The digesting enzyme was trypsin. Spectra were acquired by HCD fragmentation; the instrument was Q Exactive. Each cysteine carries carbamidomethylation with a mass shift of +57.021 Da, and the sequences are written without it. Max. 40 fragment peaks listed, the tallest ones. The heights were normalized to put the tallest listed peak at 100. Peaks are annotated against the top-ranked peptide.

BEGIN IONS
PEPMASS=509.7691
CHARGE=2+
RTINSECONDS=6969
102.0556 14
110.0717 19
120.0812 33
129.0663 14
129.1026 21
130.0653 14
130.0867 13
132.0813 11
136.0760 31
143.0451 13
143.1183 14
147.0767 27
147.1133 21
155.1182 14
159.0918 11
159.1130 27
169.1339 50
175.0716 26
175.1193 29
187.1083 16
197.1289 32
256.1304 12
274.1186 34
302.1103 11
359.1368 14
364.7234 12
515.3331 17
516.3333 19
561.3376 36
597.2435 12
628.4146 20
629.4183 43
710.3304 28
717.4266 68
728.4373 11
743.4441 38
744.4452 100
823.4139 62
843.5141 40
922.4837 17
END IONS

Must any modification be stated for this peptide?
None.

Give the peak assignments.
[(159.0918, "imm. W"), (175.1193, "y1"), (274.1186, "a2"), (302.1103, "b2"), (359.1368, "b3"), (561.3376, "y5"), (717.4266, "y7")]

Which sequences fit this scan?
DWGVSLVSR
Reliability: strong
Next best: none

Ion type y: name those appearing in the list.
y1, y5 and y7.

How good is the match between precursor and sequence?
A theoretical m/z of 509.7694 puts the error at -0.7 ppm.